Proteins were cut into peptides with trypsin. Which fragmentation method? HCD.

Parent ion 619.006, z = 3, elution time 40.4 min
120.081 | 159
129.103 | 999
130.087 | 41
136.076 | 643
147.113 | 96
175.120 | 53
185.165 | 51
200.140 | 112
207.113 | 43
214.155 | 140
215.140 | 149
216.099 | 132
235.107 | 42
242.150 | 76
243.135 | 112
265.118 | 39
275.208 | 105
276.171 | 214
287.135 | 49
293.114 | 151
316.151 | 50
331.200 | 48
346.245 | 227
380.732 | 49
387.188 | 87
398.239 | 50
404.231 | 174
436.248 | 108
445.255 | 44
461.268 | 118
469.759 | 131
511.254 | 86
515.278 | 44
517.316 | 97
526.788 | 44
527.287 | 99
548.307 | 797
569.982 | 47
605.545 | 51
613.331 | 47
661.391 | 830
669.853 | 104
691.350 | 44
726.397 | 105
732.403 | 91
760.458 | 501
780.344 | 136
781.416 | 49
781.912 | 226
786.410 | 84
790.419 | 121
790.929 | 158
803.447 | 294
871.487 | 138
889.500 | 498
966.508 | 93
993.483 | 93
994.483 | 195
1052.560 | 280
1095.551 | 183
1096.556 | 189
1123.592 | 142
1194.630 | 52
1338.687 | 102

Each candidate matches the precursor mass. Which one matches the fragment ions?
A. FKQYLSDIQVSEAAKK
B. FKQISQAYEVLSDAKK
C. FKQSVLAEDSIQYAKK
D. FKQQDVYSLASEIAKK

(B)
Matched b and y ions stand at 8 for A, 26 for B, 7 for C and 7 for D.

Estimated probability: 99%
What each peak is:
m/z 147.113: y1
m/z 275.208: y2
m/z 346.245: y3
m/z 461.268: y4
m/z 548.307: y5
m/z 661.391: y6
m/z 331.200: y6²⁺
m/z 760.458: y7
m/z 380.732: y7²⁺
m/z 889.500: y8
m/z 445.255: y8²⁺
m/z 1052.560: y9
m/z 526.788: y9²⁺
m/z 1123.592: y10
m/z 1338.687: y12
m/z 669.853: y12²⁺
m/z 726.397: y13²⁺
m/z 790.419: y14²⁺
m/z 527.287: y14³⁺
m/z 569.982: y15³⁺
m/z 276.171: b2
m/z 404.231: b3
m/z 517.316: b4
m/z 732.403: b6
m/z 803.447: b7
m/z 966.508: b8
m/z 1095.551: b9
m/z 1194.630: b10
m/z 129.103: y1-H2O
m/z 130.087: y1-NH3
m/z 871.487: y8-H2O
m/z 436.248: y8-H2O²⁺
m/z 781.416: y14-H2O²⁺
m/z 781.912: y14-NH3²⁺
m/z 786.410: b7-NH3
m/z 613.331: precursor-NH3³⁺
m/z 200.140: internal AK
m/z 207.113: internal AY-CO
m/z 214.155: internal QI-CO
m/z 216.099: internal SQ
m/z 235.107: internal AY
m/z 242.150: internal QI
m/z 265.118: internal YE-CO
m/z 287.135: internal SQA
m/z 293.114: internal YE
m/z 316.151: internal LSD
m/z 387.188: internal LSDA
m/z 120.081: F immonium
m/z 136.076: Y immonium
m/z 1096.556: b9 isotope